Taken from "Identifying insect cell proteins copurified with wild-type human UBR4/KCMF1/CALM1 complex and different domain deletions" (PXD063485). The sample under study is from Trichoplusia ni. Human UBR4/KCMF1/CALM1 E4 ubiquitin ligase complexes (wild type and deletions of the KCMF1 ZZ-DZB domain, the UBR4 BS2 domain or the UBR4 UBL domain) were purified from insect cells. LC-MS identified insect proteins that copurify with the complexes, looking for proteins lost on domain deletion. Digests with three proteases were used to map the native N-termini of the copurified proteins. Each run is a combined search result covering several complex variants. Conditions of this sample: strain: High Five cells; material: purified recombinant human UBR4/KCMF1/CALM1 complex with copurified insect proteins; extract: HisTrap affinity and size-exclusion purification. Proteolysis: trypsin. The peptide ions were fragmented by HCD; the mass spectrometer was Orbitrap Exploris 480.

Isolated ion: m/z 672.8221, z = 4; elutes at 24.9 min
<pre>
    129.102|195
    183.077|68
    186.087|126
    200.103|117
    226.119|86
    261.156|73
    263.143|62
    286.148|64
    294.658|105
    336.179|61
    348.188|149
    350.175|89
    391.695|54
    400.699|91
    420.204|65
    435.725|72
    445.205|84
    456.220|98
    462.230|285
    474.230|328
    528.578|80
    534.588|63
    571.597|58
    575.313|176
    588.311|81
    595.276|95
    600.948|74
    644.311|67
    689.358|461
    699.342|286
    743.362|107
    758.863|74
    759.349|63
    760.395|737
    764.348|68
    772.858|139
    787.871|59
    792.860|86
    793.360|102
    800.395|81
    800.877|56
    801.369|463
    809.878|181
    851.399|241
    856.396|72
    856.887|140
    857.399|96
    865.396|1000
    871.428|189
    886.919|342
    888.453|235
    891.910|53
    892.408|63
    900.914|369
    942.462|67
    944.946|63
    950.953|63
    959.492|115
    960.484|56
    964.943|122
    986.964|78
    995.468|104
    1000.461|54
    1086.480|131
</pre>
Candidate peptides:
1. ERTSPQTGNDSRSGAGQAQANLNSNK: 99%
Mods: none
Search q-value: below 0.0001
Organism: Trichoplusia ni
Precursor neutral mass: 2687.259 Da
Fragment annotation:
129.102,y1-H2O
186.087,GQ internal
200.103,QA internal
226.119,PQ internal
261.156,y2
286.148,b2
336.179,y6-H2O²⁺
348.188,y3
350.175,b6²⁺
391.695,b7-H2O²⁺
400.699,b7²⁺
420.204,b8-H2O²⁺
435.725,y8-H2O²⁺
445.205,y4-NH3
456.220,b4-H2O
462.230,y4
474.230,b4
575.313,y5
600.948,b18³⁺
689.358,y6
699.342,b6
743.362,y7-NH3
760.395,y7
764.348,b15-NH3²⁺
772.858,b15²⁺
792.860,b16-NH3²⁺
793.360,b16-NH3²⁺ M+1
800.395,b7
801.369,b16²⁺
856.396,b17-H2O²⁺
856.887,b17-NH3²⁺
865.396,b17²⁺
871.428,y8-NH3
888.453,y8
891.910,b18-H2O²⁺
892.408,b18-NH3²⁺
900.914,b18²⁺
942.462,y9-NH3
944.946,y19²⁺
959.492,y9
964.943,b19²⁺
986.964,y20-NH3²⁺
995.468,y20²⁺
1000.461,b20²⁺
1086.480,b10